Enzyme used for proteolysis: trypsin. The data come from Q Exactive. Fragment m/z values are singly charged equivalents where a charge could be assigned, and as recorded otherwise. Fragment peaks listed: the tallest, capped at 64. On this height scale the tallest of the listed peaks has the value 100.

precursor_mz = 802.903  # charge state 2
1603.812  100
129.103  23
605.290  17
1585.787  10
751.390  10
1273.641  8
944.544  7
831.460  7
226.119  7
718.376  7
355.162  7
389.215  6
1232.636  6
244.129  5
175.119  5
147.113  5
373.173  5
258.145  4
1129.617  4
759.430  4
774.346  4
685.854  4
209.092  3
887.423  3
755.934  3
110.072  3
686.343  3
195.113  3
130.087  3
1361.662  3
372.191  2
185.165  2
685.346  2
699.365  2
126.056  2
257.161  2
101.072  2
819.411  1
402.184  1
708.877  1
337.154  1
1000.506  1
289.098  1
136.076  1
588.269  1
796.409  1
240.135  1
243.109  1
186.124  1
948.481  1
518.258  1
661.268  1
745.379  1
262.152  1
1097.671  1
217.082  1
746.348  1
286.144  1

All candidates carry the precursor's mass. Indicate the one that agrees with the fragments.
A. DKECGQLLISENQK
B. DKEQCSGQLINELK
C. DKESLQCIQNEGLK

A, sequence DKECGQLLISENQK.

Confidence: high, 99%
Ion assignments: y1-H2O = 129.103 | y5 = 605.290 | y8 = 944.544 | y7 = 831.460 | b2-H2O = 226.119 | y6 = 718.376 | b3-H2O = 355.162 | y3 = 389.215 | y11 = 1232.636 | b2 = 244.129 | y1 = 147.113 | b3 = 373.173 | y2-NH3 = 258.145 | y10 = 1129.617 | b7 = 774.346 | b8 = 887.423 | y1-NH3 = 130.087 | y12 = 1361.662 | y3-NH3 = 372.191 | y2-H2O = 257.161 | immonium Q = 101.072 | int CGQL = 402.184 | b9 = 1000.506 | int CGQ = 289.098 | y5-NH3 = 588.269 | y4 = 518.258 | b6 = 661.268 | y13(2+) = 745.379 | a7 = 746.348